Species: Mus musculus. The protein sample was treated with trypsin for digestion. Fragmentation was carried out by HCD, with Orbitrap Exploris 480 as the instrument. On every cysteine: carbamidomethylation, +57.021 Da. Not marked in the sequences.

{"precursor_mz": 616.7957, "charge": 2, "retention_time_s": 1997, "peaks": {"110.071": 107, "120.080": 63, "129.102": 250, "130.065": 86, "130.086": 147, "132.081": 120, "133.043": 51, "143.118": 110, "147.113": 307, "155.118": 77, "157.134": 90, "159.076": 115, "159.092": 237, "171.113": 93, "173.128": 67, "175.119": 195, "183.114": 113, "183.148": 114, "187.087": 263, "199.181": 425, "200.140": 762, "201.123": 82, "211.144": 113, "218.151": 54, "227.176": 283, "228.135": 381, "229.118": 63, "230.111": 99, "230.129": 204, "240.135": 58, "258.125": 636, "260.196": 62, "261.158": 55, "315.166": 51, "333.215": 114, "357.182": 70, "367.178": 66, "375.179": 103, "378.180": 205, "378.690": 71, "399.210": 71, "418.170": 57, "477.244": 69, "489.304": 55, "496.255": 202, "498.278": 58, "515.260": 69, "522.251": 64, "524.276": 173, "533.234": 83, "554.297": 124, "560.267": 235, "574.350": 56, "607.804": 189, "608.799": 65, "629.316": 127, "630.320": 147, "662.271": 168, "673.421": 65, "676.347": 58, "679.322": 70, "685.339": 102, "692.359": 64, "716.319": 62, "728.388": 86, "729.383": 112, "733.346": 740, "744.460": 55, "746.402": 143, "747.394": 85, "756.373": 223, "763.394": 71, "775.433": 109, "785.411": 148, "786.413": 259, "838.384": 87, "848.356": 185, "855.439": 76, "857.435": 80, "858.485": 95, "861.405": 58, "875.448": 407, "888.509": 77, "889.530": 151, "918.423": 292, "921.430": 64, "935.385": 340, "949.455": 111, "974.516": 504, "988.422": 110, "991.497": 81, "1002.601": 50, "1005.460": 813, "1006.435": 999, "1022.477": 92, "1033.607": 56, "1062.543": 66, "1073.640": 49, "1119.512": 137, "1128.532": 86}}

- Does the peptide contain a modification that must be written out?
  Modifications to report: none.

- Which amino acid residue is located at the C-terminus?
  Arginine [R].

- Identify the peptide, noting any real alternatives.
  ILASWEENDR
How sure: 90%

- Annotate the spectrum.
  Imm-W at 159.092, y1 at 175.119, a2 at 199.181, b2 at 227.176, y4 at 533.234, y9++ at 560.267, parent-H2O++ at 607.804, y5 at 662.271, y6 at 848.356, y7 at 935.385, y8-H2O at 988.422, y8 at 1006.435, y9 at 1119.512
Likely also present: AWVEQEGVSVK, 2+, precursor 616.32. Ions: y1 at 147.113, b2 at 258.125, y3 at 333.215, y5 at 489.304, y7 at 746.402, y8 at 875.448, y9 at 974.516